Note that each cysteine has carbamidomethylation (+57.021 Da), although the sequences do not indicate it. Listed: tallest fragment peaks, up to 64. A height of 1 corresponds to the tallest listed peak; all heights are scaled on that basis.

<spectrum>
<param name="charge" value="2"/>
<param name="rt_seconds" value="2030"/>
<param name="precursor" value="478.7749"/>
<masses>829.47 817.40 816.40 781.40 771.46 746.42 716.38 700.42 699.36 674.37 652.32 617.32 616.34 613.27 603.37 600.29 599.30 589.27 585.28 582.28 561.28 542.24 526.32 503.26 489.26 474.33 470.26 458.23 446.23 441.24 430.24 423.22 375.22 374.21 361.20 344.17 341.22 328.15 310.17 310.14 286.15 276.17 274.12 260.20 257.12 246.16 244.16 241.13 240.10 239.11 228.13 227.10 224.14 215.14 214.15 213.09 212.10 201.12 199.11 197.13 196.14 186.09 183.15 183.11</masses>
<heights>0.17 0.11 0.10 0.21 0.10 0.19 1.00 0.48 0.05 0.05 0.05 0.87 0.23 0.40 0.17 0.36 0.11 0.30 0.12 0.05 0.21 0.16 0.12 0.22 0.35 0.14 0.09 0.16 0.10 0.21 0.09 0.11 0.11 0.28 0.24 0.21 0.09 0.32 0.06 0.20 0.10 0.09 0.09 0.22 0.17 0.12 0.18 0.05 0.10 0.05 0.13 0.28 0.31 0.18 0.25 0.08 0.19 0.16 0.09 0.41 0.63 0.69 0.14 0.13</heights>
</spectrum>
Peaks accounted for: 186.09 -> b2, 239.11 -> b3-H2O, 240.10 -> b3-NH3, 257.12 -> b3, 260.20 -> y2, 470.26 -> prec-NH3++, 474.33 -> y4, 603.37 -> y5, 700.42 -> y6, 771.46 -> y7
Likeliest peptide: ANAPETLLK
ID confidence: 99%
Runners-up: none
Modified residues: none; Monoisotopic mass: 955.5338 Da; Backbone bonds with an ion: 5 of 8; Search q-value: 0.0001; Residues whose order the peaks leave open: A1-N2, T6-L7, L8-K9
Probably co-isolated: TREAMLNLEAQR, 3+, precursor 477.92. Ions: 374.21 -> y3, 458.23 -> b4, 503.26 -> y4, 589.27 -> b5, 616.34 -> y5, 816.40 -> b7

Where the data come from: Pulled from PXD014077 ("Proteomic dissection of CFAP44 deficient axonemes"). Species: Leishmania mexicana MHOM/GT/2001/U1103. Conditions of this sample: strain: MHOM/GT/2001/U1103 Cas9 T7; material: flagellar skeletons (axonemes) of promastigotes; genotype: parental (Cas9 T7); extract: detergent- and salt-insoluble flagellar skeleton fraction. Digestion was done with trypsin. Instrument: Q Exactive, HCD.